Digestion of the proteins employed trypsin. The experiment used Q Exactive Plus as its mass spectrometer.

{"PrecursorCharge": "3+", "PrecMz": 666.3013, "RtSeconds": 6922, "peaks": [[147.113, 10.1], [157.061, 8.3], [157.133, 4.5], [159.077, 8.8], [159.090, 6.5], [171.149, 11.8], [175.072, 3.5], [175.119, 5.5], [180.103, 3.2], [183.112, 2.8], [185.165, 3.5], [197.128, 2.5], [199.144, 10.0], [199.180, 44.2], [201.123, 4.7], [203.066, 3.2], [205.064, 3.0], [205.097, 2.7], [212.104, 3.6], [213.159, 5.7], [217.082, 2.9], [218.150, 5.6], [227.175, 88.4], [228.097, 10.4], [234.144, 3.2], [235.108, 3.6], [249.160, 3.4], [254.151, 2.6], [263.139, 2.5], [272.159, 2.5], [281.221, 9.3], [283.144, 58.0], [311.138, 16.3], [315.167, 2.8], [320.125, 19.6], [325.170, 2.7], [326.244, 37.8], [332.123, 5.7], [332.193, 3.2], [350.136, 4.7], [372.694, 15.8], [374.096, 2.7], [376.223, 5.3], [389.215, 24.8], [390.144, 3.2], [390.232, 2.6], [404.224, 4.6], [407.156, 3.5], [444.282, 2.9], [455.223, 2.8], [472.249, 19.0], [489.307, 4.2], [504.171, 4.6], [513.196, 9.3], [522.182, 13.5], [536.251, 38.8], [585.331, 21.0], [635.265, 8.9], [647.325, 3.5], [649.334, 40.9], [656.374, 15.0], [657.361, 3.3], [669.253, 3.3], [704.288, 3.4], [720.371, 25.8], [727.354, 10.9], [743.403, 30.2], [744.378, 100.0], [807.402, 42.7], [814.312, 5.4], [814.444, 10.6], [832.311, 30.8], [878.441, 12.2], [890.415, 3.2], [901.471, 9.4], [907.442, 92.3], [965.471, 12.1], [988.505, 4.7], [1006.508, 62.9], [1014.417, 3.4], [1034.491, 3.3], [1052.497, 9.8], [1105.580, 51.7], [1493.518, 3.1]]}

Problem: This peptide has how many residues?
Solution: 19 residues long.

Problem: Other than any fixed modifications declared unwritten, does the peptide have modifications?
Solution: Yes, the peptide is modified: oxidation on M15.

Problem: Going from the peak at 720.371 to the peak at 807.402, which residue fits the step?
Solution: Delta = 87.031; match: serine (S) (residue mass 87.032).

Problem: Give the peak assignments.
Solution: y1 (147.113); y2-NH3 (201.123); y2 (218.150); internal SAI-H2O (254.151); internal SAI (272.159); a2 (283.144); b2 (311.138); y3-NH3 (315.167); internal FGD (320.125); y6++ (325.170); internal FDS-H2O (332.123); y3 (332.193); internal FDS (350.136); y4 (389.215); internal M[Oxidation]GNA (390.144); internal DSFG (407.156); y5-CH4SO (472.249); b4 (513.196); y5 (536.251); y6-CH4SO (585.331); y6 (649.334); y7-CH4SO (656.374); y7 (720.371); y8-CH4SO (743.403); y8 (807.402); b7-H2O (814.312); y9-CH4SO (814.444); b7 (832.311); y9 (878.441); y10-CH4SO (901.471); y10 (965.471); y11-CH4SO (988.505); b9-H2O (1014.417); y11-H2O (1034.491); y11 (1052.497)

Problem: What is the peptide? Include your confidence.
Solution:
- YFDSFGDLSSASAIM[Oxidation]GNAK (99%)

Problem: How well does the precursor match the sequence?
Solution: The calculated m/z is 666.3034, so the error is -3.2 ppm.

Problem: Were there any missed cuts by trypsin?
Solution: None.

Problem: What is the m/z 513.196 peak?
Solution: m/z 513.196: b4, the first 4 residues (YFDS), charge 1+.

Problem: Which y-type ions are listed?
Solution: y1, y2, y3, y4, y5, y6, y7, y8, y9, y10 and y11.